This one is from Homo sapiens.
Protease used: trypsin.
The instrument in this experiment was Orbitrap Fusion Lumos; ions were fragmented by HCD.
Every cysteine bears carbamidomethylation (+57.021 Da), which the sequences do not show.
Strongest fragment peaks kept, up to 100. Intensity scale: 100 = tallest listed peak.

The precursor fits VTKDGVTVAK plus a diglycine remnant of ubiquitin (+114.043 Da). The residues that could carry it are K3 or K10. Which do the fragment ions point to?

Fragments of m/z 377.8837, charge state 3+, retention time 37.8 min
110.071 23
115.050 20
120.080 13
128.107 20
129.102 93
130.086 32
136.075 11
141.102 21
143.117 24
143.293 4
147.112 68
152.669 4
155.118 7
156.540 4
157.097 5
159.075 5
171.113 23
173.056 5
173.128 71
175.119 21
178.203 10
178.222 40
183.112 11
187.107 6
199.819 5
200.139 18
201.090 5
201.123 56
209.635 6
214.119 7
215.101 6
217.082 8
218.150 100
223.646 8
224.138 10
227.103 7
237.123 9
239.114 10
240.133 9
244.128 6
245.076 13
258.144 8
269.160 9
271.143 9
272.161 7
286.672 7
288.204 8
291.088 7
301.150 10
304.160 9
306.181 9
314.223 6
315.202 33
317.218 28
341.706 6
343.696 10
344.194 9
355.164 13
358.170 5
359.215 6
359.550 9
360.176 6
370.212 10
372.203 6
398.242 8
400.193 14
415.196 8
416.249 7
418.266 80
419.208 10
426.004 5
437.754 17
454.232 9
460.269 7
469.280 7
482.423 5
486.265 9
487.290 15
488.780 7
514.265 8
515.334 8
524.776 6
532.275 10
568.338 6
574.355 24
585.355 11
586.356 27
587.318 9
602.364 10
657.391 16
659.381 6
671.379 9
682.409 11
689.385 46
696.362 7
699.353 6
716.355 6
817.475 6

Judged by y1 at 147.112, y2 at 218.150 and y4 at 418.266, the fit is to K3 and not to K10. The modified residue is K3: VTK[GG]DGVTVAK.

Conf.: confident, 99%
Peak assignments: y1 = 147.112, y2 = 218.150, y3 = 317.218, y4 = 418.266, y4²⁺ = 209.635, y6 = 574.355, y7 = 689.385, b2 = 201.123, y1-H2O = 129.102, y1-NH3 = 130.086, y2-H2O = 200.139, b2-H2O = 183.112, b6-H2O = 696.362, a2 = 173.128, GVT-H2O internal = 240.133, GVT internal = 258.144, TVA internal = 272.161, K[GG]DG internal = 415.196, K[GG]DGV internal = 514.265